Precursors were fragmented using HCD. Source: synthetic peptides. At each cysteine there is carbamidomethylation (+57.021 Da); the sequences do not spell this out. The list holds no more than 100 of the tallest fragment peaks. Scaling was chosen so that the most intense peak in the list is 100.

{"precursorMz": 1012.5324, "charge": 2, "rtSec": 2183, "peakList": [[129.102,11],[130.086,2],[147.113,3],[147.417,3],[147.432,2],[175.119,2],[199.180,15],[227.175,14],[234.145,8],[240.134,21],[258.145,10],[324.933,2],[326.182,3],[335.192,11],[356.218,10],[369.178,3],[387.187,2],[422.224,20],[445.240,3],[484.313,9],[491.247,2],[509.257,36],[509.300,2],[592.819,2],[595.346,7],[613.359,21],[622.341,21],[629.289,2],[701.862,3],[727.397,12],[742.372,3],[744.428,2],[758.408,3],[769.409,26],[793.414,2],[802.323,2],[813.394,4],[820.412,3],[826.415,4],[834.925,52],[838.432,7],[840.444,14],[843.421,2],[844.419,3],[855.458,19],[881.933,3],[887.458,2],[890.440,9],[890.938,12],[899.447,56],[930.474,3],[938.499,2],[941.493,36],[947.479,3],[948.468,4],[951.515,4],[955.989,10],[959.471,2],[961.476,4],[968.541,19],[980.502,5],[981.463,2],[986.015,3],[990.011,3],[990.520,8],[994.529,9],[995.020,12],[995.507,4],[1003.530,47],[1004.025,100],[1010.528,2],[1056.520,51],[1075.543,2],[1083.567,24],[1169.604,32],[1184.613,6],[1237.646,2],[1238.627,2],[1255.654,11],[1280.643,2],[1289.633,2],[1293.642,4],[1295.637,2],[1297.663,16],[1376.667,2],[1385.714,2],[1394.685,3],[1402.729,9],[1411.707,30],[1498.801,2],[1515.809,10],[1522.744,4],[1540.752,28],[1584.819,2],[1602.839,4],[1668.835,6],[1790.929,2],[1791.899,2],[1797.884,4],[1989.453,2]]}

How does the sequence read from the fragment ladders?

Precursor record: m/z 1012.5324 | charge 2+ | neutral mass 2023.050 Da.

From a start of water plus a proton (19.018), the y ions read from the C-terminal end:
y1 147.113: +128.095 = K
y2 234.145: +87.032 = S
y3 335.192: +101.047 = T
y4 422.224: +87.032 = S
y5 509.257: +87.033 = S
y6 622.341: +113.084 = L/I
y7 769.409: +147.068 = F
y8 840.444: +71.035 = A
y9 941.493: +101.049 = T
y10 1056.520: +115.027 = D
y11 1169.604: +113.084 = L/I
y12 1297.663: +128.059 = Q
y13 1411.707: +114.044 = N
y14 1540.752: +129.045 = E
y15 1668.835: +128.083 = K
y16 1797.884: +129.049 = E
Step from the final y ion to the whole peptide (MH+): 226.17 = a gap consistent with L/I + L/I

From a start of one proton (1.007), the b ions read from the N-terminal end:
b2 227.175: +226.168 = a gap consistent with L/I + L/I
b3 356.218: +129.043 = E
b4 484.313: +128.095 = K
b5 613.359: +129.046 = E
b6 727.397: +114.038 = N
b7 855.458: +128.061 = Q
b8 968.541: +113.083 = L/I
b9 1083.567: +115.026 = D
b10 1184.613: +101.046 = T
b11 1255.654: +71.041 = A
b12 1402.729: +147.075 = F
b13 1515.809: +113.080 = L/I
b14 1602.839: +87.030 = S
b16 1790.929: +188.090 = a mass that would fit S + T
Step from the last b ion to MH+ less water: 215.12 = a mass that would fit K + S

These singly charged ions give only part of the sequence: {226.168}EKENQLDTAFLSSTSK. I and L are not distinguished.

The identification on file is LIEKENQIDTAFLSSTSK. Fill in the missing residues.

226.168 = LI (calculated 226.168)
The whole peptide comes to 2023.047 Da, against 2023.050 measured.

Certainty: confident, 99%
Peak annotations: 129.102 = y1-18, 130.086 = y1-17, 147.113 = y1, 199.180 = a2, 227.175 = b2, 234.145 = y2, 240.134 = internal EK-18, 258.145 = internal EK, 335.192 = y3, 356.218 = b3, 369.178 = internal EKE-18, 387.187 = internal EKE, 422.224 = y4, 484.313 = b4, 491.247 = y5-18, 509.257 = y5, 595.346 = b5-18, 613.359 = b5, 622.341 = y6, 701.862 = b12^2, 727.397 = b6, 758.408 = b13^2, 769.409 = y7, 793.414 = b14-17^2, 826.415 = y15-17^2, 834.925 = y15^2, 838.432 = b7-17, 840.444 = y8, 855.458 = b7, 890.440 = y16-18^2, 890.938 = y16-17^2, 899.447 = y16^2, 930.474 = b17-18^2, 941.493 = y9, 947.479 = y17-17^2, 951.515 = b8-17, 955.989 = y17^2, 968.541 = b8, 1003.530 = parent-18^2, 1004.025 = parent-17^2, 1056.520 = y10, 1083.567 = b9, 1169.604 = y11, 1184.613 = b10, 1237.646 = b11-18, 1238.627 = b11-17, 1255.654 = b11, 1280.643 = y12-17, 1297.663 = y12, 1394.685 = y13-17, 1402.729 = b12, 1411.707 = y13, 1515.809 = b13, 1522.744 = y14-18, 1540.752 = y14, 1584.819 = b14-18, 1602.839 = b14, 1668.835 = y15, 1790.929 = b16, 1797.884 = y16